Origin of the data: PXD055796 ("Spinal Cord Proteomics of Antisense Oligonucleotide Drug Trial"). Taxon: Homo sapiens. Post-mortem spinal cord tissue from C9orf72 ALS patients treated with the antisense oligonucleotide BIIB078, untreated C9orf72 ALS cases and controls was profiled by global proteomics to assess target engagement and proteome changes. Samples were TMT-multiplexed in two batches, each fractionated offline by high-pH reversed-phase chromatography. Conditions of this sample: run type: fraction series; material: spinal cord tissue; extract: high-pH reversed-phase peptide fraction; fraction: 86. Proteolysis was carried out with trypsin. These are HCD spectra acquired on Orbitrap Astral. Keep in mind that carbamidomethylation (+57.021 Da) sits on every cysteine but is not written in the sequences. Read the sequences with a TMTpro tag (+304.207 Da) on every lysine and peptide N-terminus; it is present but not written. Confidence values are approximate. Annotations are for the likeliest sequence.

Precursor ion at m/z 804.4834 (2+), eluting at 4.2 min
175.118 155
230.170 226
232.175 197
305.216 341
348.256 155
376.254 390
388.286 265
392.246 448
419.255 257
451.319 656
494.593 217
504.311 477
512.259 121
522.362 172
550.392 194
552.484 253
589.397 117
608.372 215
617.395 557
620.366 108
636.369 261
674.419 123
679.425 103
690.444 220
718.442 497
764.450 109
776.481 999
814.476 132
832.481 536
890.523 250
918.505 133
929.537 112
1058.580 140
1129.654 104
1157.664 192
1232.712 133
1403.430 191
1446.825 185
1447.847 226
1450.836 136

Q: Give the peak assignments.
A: 451.319 y1 +K | 550.392 y2 +V | 679.425 y3 +E | 776.481 y4 +P | 890.523 y5 +N | 1232.712 y8 +QLT | 376.254 b1 +A | 504.311 b2 +Q | 617.395 b3 +L | 718.442 b4 +T | 832.481 b5 +N | 929.537 b6 +P | 1058.580 b7 +E | 1157.664 b8 +V | 814.476 b5-18 | 348.256 a1 | 589.397 a3 | 690.444 a4 | 1129.654 a8 | 305.216 intact tag

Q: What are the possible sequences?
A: AQLTNPEVK [confident, 99%]

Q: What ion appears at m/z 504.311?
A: The identity of the m/z 504.311 peak is b2: the first 2 residues (AQ), charge 1+.